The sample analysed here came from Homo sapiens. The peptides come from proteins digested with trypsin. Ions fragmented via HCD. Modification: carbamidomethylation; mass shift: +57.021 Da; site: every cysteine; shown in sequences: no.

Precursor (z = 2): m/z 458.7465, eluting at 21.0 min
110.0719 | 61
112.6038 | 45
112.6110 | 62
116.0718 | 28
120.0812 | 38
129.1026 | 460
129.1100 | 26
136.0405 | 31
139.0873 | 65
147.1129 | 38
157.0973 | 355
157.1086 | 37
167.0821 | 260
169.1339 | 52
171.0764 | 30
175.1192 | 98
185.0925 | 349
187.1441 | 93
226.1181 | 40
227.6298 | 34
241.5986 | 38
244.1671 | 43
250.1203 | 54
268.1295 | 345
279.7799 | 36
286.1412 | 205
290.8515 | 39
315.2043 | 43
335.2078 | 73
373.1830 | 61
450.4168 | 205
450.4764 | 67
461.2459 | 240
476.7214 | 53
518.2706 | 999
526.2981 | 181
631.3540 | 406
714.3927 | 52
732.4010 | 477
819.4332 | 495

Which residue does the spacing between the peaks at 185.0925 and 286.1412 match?
gap=101.0487; residue=threonine (T); residue mass=101.0477

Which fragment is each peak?
157.0973: a2+, 157.1086: y1-H2O+, 167.0821: b2-H2O+, 175.1192: y1+, 185.0925: b2+, 268.1295: b3-H2O+, 286.1412: b3+, 373.1830: y3-NH3+, 461.2459: y4+, 518.2706: y5+, 631.3540: y6+, 714.3927: y7-H2O+, 732.4010: y7+, 819.4332: y8+

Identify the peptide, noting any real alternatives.
1) PSTLGANTR	very high

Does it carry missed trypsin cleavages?
Zero missed sites.

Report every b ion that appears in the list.
b2 and b3.